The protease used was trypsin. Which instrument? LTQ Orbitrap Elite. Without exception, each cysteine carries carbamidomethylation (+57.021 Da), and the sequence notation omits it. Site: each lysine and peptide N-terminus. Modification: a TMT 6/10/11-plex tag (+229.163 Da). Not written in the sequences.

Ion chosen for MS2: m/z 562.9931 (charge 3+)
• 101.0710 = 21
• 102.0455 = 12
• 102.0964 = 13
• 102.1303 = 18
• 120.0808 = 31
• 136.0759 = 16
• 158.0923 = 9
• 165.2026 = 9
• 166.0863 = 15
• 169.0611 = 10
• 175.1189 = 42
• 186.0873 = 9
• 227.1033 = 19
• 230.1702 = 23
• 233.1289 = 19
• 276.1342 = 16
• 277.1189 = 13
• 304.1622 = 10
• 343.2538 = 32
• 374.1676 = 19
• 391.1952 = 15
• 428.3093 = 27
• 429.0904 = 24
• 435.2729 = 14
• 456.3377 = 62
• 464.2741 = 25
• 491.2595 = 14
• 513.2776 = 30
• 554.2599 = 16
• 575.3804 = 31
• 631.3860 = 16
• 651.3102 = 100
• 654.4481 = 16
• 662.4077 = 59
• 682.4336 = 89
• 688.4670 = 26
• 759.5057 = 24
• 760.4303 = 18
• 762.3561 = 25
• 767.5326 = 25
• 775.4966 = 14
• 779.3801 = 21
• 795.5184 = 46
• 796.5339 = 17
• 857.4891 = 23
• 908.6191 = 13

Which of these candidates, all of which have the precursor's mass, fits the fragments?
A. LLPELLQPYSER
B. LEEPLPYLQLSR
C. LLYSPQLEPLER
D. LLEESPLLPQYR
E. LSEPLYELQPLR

A fits best.

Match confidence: high, 99%
Assigned peaks: y1 175.1189; y2 304.1622; y3 391.1952; y4 554.2599; y5 651.3102; y6 779.3801; b1 343.2538; b2 456.3377; b4 682.4336; b5 795.5184; y1-NH3 158.0923; y3-NH3 374.1676; PE internal 227.1033; imm. Q 101.0710; imm. Y 136.0759; tag ion 230.1702